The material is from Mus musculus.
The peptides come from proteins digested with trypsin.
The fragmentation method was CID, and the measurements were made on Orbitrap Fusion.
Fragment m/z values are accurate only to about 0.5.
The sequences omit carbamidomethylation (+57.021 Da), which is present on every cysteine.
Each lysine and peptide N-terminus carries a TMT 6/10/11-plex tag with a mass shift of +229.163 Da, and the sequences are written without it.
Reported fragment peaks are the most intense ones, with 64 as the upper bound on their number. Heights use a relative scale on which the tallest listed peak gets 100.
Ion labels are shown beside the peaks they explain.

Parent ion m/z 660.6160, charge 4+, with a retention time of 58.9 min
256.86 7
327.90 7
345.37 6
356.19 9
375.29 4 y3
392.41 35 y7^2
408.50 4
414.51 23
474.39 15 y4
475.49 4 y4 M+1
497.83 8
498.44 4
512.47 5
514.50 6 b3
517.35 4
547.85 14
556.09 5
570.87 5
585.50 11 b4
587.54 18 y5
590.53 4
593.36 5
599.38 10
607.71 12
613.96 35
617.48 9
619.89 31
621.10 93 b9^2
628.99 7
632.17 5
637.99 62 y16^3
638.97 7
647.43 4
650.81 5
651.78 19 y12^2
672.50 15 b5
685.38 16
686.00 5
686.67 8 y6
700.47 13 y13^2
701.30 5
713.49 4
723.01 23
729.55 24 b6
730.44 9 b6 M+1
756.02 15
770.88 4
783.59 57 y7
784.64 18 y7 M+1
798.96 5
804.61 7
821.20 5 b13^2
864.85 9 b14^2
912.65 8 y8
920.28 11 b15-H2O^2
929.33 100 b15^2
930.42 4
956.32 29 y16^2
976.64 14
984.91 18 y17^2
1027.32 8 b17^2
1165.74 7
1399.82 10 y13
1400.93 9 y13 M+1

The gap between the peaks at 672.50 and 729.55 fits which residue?
The peaks are 57.05 apart, matching glycine (G) with residue mass 57.02.

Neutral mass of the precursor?
In daltons, 2638.435, from (m/z − 1.00728) × 4.

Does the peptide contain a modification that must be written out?
None.

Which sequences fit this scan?
AVNASGPGKPSDTSEPVLVEAR - 0.99

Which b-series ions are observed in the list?
b3, b4, b5, b6, b9, b13, b14, b15 and b17.

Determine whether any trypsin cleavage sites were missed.
Count: 0.

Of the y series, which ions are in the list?
y3, y4, y5, y6, y7, y8, y12, y13, y16 and y17.